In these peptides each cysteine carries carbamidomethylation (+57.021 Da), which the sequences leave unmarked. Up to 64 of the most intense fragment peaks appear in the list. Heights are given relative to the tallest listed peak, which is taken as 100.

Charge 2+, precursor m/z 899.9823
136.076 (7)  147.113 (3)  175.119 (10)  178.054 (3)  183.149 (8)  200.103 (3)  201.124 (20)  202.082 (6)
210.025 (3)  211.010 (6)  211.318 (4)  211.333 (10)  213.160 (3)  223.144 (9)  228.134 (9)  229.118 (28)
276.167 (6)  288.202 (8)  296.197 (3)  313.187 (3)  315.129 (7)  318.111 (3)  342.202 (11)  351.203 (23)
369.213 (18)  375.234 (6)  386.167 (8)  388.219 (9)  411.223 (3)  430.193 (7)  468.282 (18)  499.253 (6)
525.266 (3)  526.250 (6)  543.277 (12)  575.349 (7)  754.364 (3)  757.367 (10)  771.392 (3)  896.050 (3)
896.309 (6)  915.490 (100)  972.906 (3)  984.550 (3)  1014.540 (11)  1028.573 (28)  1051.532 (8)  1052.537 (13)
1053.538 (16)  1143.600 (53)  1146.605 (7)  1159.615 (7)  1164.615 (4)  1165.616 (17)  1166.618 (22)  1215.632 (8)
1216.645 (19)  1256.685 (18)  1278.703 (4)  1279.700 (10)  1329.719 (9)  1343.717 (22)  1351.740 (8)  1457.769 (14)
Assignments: 175.12 = y1 | 201.12 = a2 | 202.08 = int NS | 213.16 = int IV | 228.13 = int LN | 229.12 = b2 | 276.17 = y2 | 342.20 = b3 | 375.23 = y3 | 430.19 = int NSLD | 525.27 = b5-18 | 526.25 = b5-17 | 543.28 = b5 | 575.35 = y5 | 754.36 = b7-17 | 771.39 = b7 | 915.49 = y8 | 1028.57 = y9 | 1143.60 = y10 | 1256.69 = y11 | 1343.72 = y12 | 1457.77 = y13
Peptide candidates: {"DLLNSLDLPNESIVTR": 0.99}
Calculated monoisotopic mass: 1797.9472 Da; Error: +1.6 ppm; Cleavages seen: 11 of 15; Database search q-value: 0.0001; Neutral mass: 1797.950 Da; Stretches of unproven order: D1-L2, P9-E11, S12-I13

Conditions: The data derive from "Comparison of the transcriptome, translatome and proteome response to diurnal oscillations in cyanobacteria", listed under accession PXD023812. Sample origin: Synechocystis sp. PCC 6803 substr. GT-I. Conditions of this sample: strain: PCC 6803 substrain GT-I; material: cells; medium: BG-11; setting: turbidostat photobioreactor, artificial day-night light regime, 7% CO2. The digest was prepared with trypsin. Measured on Q Exactive HF (HCD).